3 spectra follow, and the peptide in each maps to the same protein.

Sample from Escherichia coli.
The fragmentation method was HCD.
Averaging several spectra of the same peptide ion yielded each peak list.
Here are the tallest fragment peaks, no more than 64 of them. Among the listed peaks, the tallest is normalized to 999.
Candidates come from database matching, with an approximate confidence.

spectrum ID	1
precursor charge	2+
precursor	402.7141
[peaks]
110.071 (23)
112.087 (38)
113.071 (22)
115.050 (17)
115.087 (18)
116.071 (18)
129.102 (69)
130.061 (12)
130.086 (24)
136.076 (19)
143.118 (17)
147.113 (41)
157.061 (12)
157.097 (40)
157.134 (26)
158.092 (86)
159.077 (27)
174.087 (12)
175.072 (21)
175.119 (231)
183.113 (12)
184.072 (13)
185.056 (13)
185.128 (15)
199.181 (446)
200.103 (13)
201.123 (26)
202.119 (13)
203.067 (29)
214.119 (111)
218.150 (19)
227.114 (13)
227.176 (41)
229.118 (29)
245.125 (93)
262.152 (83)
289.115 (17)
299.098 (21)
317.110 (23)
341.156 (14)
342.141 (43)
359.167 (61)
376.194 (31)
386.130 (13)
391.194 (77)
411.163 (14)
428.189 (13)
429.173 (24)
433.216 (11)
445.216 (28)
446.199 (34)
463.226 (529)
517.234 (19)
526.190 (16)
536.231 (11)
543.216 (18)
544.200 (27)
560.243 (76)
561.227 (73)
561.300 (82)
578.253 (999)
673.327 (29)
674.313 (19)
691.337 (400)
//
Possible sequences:
  IIDSNSR (firm, 99%)
Peak identities:
112.087  immonium R-NH3
158.092  y1-NH3
175.072  int DS-CO
175.119  y1
185.056  int DS-H2O
199.181  a2
201.123  int ID-CO
203.067  int DS
227.176  b2
229.118  int ID
245.125  y2-NH3
262.152  y2
289.115  int SNS
299.098  int DSN-H2O
317.110  int DSN
359.167  y3-NH3
376.194  y3
445.216  y4-H2O
446.199  y4-NH3
463.226  y4
560.243  y5-H2O
561.227  y5-NH3
578.253  y5
673.327  y6-H2O
674.313  y6-NH3
691.337  y6

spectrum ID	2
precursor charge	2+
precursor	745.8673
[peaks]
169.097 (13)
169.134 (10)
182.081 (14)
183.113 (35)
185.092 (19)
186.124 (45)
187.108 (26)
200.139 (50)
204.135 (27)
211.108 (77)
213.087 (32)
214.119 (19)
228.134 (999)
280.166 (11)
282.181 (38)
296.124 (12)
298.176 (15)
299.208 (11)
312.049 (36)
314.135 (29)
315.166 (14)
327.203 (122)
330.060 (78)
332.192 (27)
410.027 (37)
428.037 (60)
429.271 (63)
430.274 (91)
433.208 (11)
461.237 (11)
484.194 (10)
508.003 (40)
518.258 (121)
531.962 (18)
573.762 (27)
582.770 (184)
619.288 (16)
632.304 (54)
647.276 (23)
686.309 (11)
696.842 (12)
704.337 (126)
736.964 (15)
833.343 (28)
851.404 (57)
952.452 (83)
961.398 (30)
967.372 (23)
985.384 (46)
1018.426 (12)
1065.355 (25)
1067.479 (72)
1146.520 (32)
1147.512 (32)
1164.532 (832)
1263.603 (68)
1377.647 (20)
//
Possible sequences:
  INVPDTFWGEQGK (firm, 99%)
Peak identities:
185.092  int PD-CO
186.124  y2-H2O
187.108  y2-NH3
200.139  a2
204.135  y2
211.108  b2-NH3
213.087  int PD
214.119  int NV
228.134  b2
296.124  int PDT-H2O
299.208  a3
314.135  int PDT
315.166  y3-NH3
327.203  b3
332.192  y3
461.237  y4
518.258  y5
573.762  y10-H2O²⁺
582.770  y10²⁺
632.304  y11²⁺
647.276  int PDTFW
704.337  y6
851.404  y7
952.452  y8
1067.479  y9
1146.520  y10-H2O
1147.512  y10-NH3
1164.532  y10
1263.603  y11
1377.647  y12

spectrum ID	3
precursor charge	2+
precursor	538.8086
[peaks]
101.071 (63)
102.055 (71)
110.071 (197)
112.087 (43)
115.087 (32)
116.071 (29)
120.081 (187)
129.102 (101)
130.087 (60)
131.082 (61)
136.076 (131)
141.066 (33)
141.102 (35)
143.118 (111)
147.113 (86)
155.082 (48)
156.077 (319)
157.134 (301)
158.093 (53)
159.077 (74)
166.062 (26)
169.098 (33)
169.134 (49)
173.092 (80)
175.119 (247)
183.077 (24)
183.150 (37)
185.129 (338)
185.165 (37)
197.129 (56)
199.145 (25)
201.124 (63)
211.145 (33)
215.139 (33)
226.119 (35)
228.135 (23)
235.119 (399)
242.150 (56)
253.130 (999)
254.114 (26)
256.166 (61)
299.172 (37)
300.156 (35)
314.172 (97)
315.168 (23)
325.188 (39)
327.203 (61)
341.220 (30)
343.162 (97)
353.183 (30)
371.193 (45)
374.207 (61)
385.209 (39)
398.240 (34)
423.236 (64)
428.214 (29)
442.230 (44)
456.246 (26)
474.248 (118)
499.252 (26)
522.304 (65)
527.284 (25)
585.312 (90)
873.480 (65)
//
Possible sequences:
  IAEAAVVGIPH (firm, 99%)
Peak identities:
102.055  immonium E
110.071  immonium H
156.077  y1
157.134  a2
183.150  int IP-CO
185.129  b2
199.145  int VV
211.145  int IP
235.119  y2-H2O
242.150  int AAV
253.130  y2
256.166  int VVG
314.172  b3
327.203  int AVVG
341.220  int AAVV
343.162  int AEAA
371.193  int EAAV
385.209  b4
423.236  y4
456.246  b5
522.304  y5

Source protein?
Acetyl-coenzyme A synthetase (acs, P27550).

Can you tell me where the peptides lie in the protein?
INVPDTFWGEQGK (32-44), IIDSNSR (175-181), IAEAAVVGIPH (542-552).

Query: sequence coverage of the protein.
Coverage = 31/652 residues = 5%.